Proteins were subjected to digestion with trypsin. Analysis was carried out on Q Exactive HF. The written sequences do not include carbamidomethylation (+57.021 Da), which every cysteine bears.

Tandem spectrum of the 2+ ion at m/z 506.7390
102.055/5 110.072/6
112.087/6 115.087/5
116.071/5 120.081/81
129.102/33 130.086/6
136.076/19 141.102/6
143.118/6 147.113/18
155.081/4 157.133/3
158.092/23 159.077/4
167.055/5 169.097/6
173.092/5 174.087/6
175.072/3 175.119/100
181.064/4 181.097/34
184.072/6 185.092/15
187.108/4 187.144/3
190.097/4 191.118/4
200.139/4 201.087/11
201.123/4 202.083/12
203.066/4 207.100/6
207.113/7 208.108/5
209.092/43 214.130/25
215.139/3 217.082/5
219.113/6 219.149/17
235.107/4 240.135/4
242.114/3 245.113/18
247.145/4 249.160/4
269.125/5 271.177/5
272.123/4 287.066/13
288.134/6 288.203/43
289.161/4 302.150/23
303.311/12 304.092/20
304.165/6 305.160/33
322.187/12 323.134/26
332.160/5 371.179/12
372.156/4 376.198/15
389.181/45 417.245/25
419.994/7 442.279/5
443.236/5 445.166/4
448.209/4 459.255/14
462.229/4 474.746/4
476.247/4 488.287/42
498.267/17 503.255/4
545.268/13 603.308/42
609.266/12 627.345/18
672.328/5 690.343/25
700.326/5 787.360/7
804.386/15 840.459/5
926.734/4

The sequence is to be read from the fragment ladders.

The neutral mass of the precursor (m/z 506.7390, 2+) is 1011.463 Da.

y-ion ladder, read starting at the C-terminus, from H2O plus a proton (19.018):
y1 175.119: +156.101 = R
y2 288.203: +113.084 = L/I
y3 417.245: +129.042 = E
y4 488.287: +71.042 = A
y5 603.308: +115.021 = D
y6 690.343: +87.035 = S
y7 804.386: +114.043 = N
Last y ion to MH+: 208.08 = a gap, perhaps A + H

b ions read from the N-terminal end; the starting point is a proton (1.007):
b2 209.092: +208.085 = a gap, perhaps A + H
b3 323.134: +114.042 = N

The steps fix (208.085 Da)NSDAELR, where a mass stands for residues that they leave open. Mass does not tell L from I, so L stands for either.

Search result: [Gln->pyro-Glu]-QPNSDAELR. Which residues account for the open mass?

[Gln->pyro-Glu]-QP accounts for the 208.085 gap (calc. 208.085).
Its calculated mass is 1011.462 Da, and the precursor gives 1011.463.

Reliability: confident, 99%
Fragment assignments: 102.055 -> immonium E, 112.087 -> immonium R-NH3, 158.092 -> y1-NH3, 175.119 -> y1, 181.097 -> a2, 209.092 -> b2, 271.177 -> y2-NH3, 288.203 -> y2, 323.134 -> b3, 417.245 -> y3, 488.287 -> y4, 603.308 -> y5, 672.328 -> y6-H2O, 690.343 -> y6, 787.360 -> y7-NH3, 804.386 -> y7
Probable co-eluting peptide: AEAAPAPAAAAPAPSGAK [z=3] - 147.113 -> y1, 201.087 -> b2, 272.123 -> b3, 459.255 -> y5, 627.345 -> y7, 840.459 -> y10